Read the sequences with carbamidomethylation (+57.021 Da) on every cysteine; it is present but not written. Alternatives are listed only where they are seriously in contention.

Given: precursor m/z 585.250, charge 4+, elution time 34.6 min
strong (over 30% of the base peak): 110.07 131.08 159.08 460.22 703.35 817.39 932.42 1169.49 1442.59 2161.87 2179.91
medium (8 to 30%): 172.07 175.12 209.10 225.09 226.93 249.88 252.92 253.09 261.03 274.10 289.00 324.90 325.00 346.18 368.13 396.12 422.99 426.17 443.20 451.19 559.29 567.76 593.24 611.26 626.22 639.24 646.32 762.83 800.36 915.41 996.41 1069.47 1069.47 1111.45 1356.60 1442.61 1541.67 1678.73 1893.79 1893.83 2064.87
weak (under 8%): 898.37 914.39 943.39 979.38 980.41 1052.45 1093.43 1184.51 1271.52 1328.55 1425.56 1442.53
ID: SADGNGSAHVNGSDHDNGSVNGNR (very strong, 99%)
Molecular formula: C88H136N36O40; Monoisotopic mass: 2336.9715 Da; Matched intensity: 71%; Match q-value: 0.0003; Neutral mass: 2336.971 Da
Labelled peaks:
175.12  y1
346.18  y3
460.22  y4
559.29  y5
646.32  y6
703.35  y7
817.39  y8
932.42  y9
1069.47  y10
1184.51  y11
1271.52  y12
1328.55  y13
1442.59  y14
1541.67  y15
1678.73  y16
1893.83  y19
2064.87  y21
2179.91  y22
159.08  b2
274.10  b3
443.20  y4-NH3
800.36  y8-NH3
915.41  y9-NH3
1052.45  y10-NH3
1425.56  y14-NH3
762.83  y15-NH3++
2161.87  y22-H2O
131.08  a2
1169.49  prec++
172.07  int GN
209.10  int AH
253.09  int DH
110.07  imm H

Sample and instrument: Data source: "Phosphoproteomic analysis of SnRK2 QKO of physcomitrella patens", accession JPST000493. The study looks for phosphoproteins that act downstream of SnRK2 protein kinases in abscisic acid (ABA) signalling in the moss Physcomitrella patens. Phosphoproteomes of a SnRK2 quadruple knockout mutant were measured by label-free LC-MS/MS, presumably alongside wild type. Sample conditions: organism: Physcomitrella patens. Protease: trypsin. MS instrument: TripleTOF 5600.